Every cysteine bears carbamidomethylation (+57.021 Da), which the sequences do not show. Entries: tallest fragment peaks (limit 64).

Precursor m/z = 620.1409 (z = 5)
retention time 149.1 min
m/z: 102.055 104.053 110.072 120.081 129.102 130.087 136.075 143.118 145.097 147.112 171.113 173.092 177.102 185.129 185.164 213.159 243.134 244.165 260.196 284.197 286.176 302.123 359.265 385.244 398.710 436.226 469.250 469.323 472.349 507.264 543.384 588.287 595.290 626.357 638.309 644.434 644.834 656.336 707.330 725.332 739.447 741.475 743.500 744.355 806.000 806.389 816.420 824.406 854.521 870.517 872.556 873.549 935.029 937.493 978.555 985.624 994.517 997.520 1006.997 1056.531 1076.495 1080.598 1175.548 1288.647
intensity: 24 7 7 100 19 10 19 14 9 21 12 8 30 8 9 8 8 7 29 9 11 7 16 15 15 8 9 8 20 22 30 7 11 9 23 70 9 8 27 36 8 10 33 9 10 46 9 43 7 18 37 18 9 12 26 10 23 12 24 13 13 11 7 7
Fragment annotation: 147.11 = y1, 260.20 = y2, 359.27 = y3, 472.35 = y4, 543.38 = y5, 644.43 = y6, 743.50 = y7, 872.56 = y8, 985.62 = y9, 741.48 = y13++, 806.00 = y14++, 870.52 = y15++, 935.03 = y16++, 978.56 = y17++, 1080.60 = y19++, 171.11 = b2, 436.23 = b4, 507.26 = b5, 638.31 = b6, 725.33 = b7, 824.41 = b8, 937.49 = b9, 469.25 = b9++, 994.52 = b10, 1007.00 = b18++, 1056.53 = b19++, 129.10 = y1-H2O, 130.09 = y1-NH3, 707.33 = b7-H2O, 806.39 = b8-H2O, 143.12 = a2, 145.10 = TA-CO internal, 173.09 = TA internal, 185.13 = AL internal, 185.16 = VI-CO internal, 213.16 = VI internal, 243.13 = EI internal, 284.20 = ALV internal, 286.18 = TAL internal, 385.24 = VTAL internal, 102.06 = imm. E, 104.05 = imm. M, 110.07 = imm. H, 120.08 = imm. F
Possible identities:
* AVQHAMSVIGFSEEEIRQVLEVTALVLK (confidence 99%)
Modifications: none
Elemental formula: C138H230N36O42S
Monoisotopic mass: 3095.6689 Da
Error: -0.3 ppm
Matched intensity: 81%
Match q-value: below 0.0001
Source protein: Unconventional myosin-Ia (Myo1a, O88329)
Location: 246-273

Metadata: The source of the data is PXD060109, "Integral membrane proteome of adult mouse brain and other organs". Origin (species): Mus musculus. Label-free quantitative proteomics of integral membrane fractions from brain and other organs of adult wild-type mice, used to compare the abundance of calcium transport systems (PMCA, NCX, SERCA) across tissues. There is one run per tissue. Experimental condition: genotype: wild type; material: intestine; extract: integral membrane fraction (carbonate-extracted); time: adult. Proteins were digested with trypsin.